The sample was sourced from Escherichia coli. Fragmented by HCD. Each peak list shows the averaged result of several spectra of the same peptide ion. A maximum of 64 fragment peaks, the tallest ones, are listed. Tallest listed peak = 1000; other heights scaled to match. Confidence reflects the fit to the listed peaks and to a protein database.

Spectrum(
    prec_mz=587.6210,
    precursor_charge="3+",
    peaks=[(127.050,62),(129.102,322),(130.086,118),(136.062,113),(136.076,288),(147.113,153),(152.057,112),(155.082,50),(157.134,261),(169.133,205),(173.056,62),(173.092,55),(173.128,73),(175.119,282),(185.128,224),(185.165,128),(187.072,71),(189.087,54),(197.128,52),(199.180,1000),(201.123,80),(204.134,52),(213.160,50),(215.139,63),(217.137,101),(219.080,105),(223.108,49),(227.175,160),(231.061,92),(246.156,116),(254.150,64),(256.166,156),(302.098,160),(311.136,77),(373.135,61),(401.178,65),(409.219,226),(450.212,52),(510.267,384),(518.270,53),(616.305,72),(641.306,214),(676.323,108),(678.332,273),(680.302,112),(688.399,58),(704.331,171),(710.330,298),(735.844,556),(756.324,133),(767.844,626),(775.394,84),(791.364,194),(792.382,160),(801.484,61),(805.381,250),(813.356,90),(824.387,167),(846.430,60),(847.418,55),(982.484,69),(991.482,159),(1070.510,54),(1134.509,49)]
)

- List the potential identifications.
  LIDERPEEVTEM[Oxidation]QR, 0.99

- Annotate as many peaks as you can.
  y1 at 175.119; a2 at 199.180; b2 at 227.175; DER internal at 401.178; y3 at 450.212; y5-CH4SO at 616.305; y11-CH4SO^2 at 678.332; y5 at 680.302; y11^2 at 710.330; y12-CH4SO^2 at 735.844; y12^2 at 767.844; y13-CH4SO^2 at 792.382; y13^2 at 824.387; b8 at 982.484; y9-CH4SO at 1070.510; y9 at 1134.509

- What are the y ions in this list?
  y1, y3, y5, y9, y11, y12 and y13.

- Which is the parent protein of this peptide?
  Transcription termination factor Rho (rho, P0AG30), residues 208 to 221.

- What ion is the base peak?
  m/z 199.180 is due to a2, that is, the first 2 residues (LI), charge 1+, minus CO.